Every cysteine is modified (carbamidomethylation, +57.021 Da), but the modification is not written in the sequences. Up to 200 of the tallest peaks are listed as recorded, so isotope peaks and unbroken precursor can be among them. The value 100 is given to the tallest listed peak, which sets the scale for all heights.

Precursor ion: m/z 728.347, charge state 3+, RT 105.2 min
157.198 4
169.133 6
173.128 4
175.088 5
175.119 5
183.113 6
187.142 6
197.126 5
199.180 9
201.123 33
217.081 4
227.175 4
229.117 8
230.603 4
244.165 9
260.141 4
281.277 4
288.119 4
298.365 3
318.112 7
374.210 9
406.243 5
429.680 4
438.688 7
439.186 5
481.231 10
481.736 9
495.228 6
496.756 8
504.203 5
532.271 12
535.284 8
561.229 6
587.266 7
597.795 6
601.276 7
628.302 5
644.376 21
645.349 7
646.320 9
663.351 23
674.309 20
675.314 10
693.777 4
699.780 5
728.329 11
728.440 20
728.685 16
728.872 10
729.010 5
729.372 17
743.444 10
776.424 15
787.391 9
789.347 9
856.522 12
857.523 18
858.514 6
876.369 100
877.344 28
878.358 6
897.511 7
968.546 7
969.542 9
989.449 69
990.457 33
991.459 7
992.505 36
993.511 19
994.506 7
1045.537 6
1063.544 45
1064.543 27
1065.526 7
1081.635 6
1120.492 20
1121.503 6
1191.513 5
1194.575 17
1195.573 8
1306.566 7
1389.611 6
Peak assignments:
  406.24 y3
  535.28 y4
  663.35 y5
  776.42 y6
  992.51 y8
  496.76 y8++
  1063.54 y9
  532.27 y9++
  1194.58 y10
  597.80 y10++
  561.23 b5
  674.31 b6
  876.37 b8
  438.69 b8++
  989.45 b9
  495.23 b9++
  1120.49 b10
  1191.51 b11
  1306.57 b12
  645.35 y5-H2O
  646.32 y5-NH3
  1045.54 y9-H2O
  429.68 b8-H2O++
  587.27 b11-H2O++
  1389.61 b13-H2O
  173.13 int. IS-CO
  183.11 int. IS-H2O
  201.12 int. IS
  217.08 int. DT
  229.12 int. DI
  260.14 int. MK
  288.12 int. ADT
  318.11 int. MAD
  439.19 b8++ 13C
  675.31 b6 13C
  990.46 b9 13C
  991.46 b9 13C2
  993.51 y8 13C
  994.51 y8 13C2
  1064.54 y9 13C
  1121.50 b10 13C
  1195.57 y10 13C
Ranked matches:
#1 SDSRDISDIMADTIQEMKK (99%)
Elemental formula: C88H151N25O35S2
Monoisotopic mass: 2182.0246 Da
Matched intensity: 65%
Cleavages seen: 11 of 18
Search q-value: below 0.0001
Protein: Lipoprotein (BATR1942_13985, A0ABM5M0W3)
Taxon: Bacillus atrophaeus
Residues whose order the peaks leave open: S1-D5, S7-D8, M17-K19

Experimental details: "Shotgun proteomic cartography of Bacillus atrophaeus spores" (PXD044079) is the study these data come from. Species: Bacillus atrophaeus ATCC 9372. Sample conditions: strain: ATCC 9372; material: spores; extract: SDS-PAGE single band, trypsin digest. The digest was prepared with trypsin. Recorded on Q Exactive HF.